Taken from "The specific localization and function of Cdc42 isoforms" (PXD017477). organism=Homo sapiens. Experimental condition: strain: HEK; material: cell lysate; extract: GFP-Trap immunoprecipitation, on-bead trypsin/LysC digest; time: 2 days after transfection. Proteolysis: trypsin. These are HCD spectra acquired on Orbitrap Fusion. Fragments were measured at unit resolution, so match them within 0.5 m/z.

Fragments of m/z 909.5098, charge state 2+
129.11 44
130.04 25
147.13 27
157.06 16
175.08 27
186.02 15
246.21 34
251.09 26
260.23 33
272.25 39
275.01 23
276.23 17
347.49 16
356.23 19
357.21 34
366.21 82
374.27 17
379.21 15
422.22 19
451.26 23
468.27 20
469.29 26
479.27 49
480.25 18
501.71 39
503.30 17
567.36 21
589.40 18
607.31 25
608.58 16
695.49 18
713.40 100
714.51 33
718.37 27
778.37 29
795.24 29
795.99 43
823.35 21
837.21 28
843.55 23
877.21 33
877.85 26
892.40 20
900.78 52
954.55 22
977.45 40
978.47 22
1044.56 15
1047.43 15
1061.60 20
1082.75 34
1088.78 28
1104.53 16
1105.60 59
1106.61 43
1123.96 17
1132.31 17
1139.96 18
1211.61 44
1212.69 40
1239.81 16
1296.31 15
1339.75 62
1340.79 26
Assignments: 129.11 is y1-H2O, 147.13 is y1, 246.21 is y2, 356.23 is y3-H2O, 357.21 is y3-NH3, 366.21 is b3, 374.27 is y3, 451.26 is a4, 479.27 is b4, 480.25 is b4 iso1, 503.30 is y4, 589.40 is b5-H2O, 607.31 is b5, 695.49 is y6-H2O, 713.40 is y6, 714.51 is y6 iso1, 718.37 is b6-H2O, 900.78 is precursor-H2O^2+, 954.55 is y8, 977.45 is b8, 978.47 is b8 iso1, 1082.75 is y9, 1105.60 is b9, 1106.61 is b9 iso1, 1211.61 is y10, 1212.69 is y10 iso1, 1339.75 is y11, 1340.79 is y11 iso1
Match: IDHLKEQLQPLEQVK
Match confidence: 0.99
PTMs: none | Formula: C81H136N22O25 | Explained intensity: 56% | Bonds covered: 11 of 14 | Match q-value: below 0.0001 | Source protein: Calcium uniporter regulatory subunit MCUb, mitochondrial (MCUB, Q9NWR8) | Precursor neutral mass: 1817.005 Da